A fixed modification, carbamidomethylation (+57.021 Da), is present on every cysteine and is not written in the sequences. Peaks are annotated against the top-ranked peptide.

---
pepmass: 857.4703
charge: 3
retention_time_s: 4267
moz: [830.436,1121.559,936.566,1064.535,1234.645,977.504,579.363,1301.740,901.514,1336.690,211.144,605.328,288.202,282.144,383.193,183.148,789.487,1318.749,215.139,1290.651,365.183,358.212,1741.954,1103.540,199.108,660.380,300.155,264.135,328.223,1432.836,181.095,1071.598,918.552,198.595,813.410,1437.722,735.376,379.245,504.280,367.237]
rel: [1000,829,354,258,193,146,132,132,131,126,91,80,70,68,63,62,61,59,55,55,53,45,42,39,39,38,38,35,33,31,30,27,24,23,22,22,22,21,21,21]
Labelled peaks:
y7 830.436
y10 1121.559
b8 936.566
y9 1064.535
y11 1234.645
y8 977.504
b5 579.363
internal-LP 211.144
y5 605.328
y2 288.202
internal-PTT-H2O 282.144
internal-LP-CO 183.148
b7 789.487
b12-H2O 1318.749
internal-TI 215.139
internal-PLF 358.212
y10-H2O 1103.540
internal-PT 199.108
b12-NH3^2+ 660.380
internal-PTT 300.155
b13-NH3 1432.836
internal-PT-H2O 181.095
b8-H2O 918.552
y7-NH3 813.410
b3 379.245
y4 504.280
Peptide matches:
  KHLSLPLFPTTTIGSFPQTSEIR (very strong, 99%)
Formula: C118H188N30O34
Theoretical neutral mass: 2569.3904 Da
Error: -0.5 ppm
Explained intensity: 83%
Bond coverage: 12 of 22
Organism: Sordaria macrospora

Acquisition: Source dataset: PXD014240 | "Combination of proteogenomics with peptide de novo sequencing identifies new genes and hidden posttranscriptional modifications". In terms of species, the sample is from Sordaria macrospora. Protease: trypsin.